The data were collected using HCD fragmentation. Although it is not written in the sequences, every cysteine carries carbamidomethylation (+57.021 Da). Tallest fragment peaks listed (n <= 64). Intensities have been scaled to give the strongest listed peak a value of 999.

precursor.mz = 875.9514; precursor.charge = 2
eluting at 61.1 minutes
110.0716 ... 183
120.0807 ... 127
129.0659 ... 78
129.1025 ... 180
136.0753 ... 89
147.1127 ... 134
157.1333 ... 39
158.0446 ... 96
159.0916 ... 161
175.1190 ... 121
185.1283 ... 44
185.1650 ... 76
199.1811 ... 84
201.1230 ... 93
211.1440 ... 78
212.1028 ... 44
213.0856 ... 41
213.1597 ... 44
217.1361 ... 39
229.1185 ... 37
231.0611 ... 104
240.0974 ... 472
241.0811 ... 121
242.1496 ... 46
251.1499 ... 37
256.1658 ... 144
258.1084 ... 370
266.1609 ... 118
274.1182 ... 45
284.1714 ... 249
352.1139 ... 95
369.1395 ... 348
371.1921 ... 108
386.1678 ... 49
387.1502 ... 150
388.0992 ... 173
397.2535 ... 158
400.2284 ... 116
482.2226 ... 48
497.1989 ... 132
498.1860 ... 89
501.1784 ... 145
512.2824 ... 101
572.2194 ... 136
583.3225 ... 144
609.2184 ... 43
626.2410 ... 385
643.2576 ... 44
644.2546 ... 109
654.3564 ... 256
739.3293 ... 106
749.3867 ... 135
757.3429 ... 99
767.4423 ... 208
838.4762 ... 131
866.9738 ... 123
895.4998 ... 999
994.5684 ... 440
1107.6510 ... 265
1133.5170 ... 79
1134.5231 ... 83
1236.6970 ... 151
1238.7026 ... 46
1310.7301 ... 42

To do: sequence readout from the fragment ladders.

For the precursor at m/z 875.9514 in charge state 2+, the neutral mass is 1749.888 Da.

y-ion ladder, read starting at the C-terminus, from H2O plus a proton (19.018):
y1 147.1127: +128.0949 = K
y2 284.1714: +137.0587 = H
y3 397.2535: +113.0821 = L/I
y4 512.2824: +115.0289 = D
y5 583.3225: +71.0401 = A
y6 654.3564: +71.0339 = A
y7 767.4423: +113.0859 = L/I
y8 838.4762: +71.0339 = A
y9 895.4998: +57.0236 = G
y10 994.5684: +99.0686 = V
y11 1107.6510: +113.0826 = L/I
y12 1236.6970: +129.0460 = E
Between the last y ion and the whole peptide (MH+): 514.20 = an unread stretch

From the N-terminus, the b series, with one proton (1.007) as its origin:
b2 258.1084: +257.1011 = a gap (could be A + W, or C(+57.02) + P, or E + Q, in either order)
b3 387.1502: +129.0418 = E
b5 644.2546: +257.1044 = a gap (could be A + W, or E + Q, in either order)
b6 757.3429: +113.0883 = L/I

From b 387.1502, y 1236.6970 and the neutral mass: 128.06 = Q

The steps fix [gap 257.1011]EQELVGALAADLHK, where a mass stands for residues that they leave open. I and L are not distinguished.

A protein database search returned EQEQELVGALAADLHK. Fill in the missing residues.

257.1011: EQ, 257.101 by calculation
The peptide's calculated mass is 1749.890 Da.

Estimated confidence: firm, 99%
Peak identities: 895.4998 y9; 240.0974 b2-H2O; 994.5684 y10; 626.2410 b5-H2O; 258.1084 b2; 369.1395 b3-H2O; 1107.6510 y11; 654.3564 y6; 284.1714 y2; 767.4423 y7; 110.0716 H immonium; 129.1025 y1-H2O; 397.2535 y3; 1236.6970 y12; 387.1502 b3; 256.1658 int. ALA; 583.3225 y5; 147.1127 y1; 497.1989 b4-H2O; 838.4762 y8; 241.0811 b2-NH3; 266.1609 y2-H2O; 644.2546 b5; 371.1921 int. QEL; 739.3293 b6-H2O; 512.2824 y4; 757.3429 b6; 201.1230 int. DL-CO; 498.1860 b4-NH3; 129.0659 int. GA; 185.1650 int. LV-CO; 386.1678 int. QEQ; 242.1496 int. GAL; 185.1283 int. AL; 213.1597 int. LV; 157.1333 int. AL-CO; 229.1185 int. DL; 251.1499 int. LH